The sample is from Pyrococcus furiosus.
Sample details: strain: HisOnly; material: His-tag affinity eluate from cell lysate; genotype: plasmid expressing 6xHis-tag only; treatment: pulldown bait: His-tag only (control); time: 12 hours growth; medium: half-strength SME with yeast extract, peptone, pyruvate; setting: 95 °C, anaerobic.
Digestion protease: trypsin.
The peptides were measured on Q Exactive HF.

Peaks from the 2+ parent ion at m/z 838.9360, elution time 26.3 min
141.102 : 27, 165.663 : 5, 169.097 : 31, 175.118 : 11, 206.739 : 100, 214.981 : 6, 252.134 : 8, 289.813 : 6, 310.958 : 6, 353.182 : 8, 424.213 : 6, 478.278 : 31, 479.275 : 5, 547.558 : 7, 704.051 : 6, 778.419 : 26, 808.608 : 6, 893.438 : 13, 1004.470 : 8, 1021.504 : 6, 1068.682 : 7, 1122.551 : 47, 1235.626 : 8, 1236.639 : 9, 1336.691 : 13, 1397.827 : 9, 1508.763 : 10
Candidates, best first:
1) APATTITQDGKDFGVR, probability 0.99
Mods: none
Chemical formula: C72H117N21O25
Calculated mass: 1675.8529 Da
Intensity explained: 58%
Backbone bonds with an ion: 9 of 15
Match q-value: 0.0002
Protein: Glutaredoxin-like protein (PF0094, E7FHW3)
Residues the ladder does not order: A1-P2, A3-T4, G10-D12, F13-V15
Annotation:
175.118	y1+
478.278	y4+
778.419	y7+
893.438	y8+
1021.504	y9+
1122.551	y10+
1235.626	y11+
1336.691	y12+
1508.763	y14+
169.097	b2+
1004.470	y9-NH3+
424.213	b5-H2O+
141.102	a2+
1236.639	y11+ iso1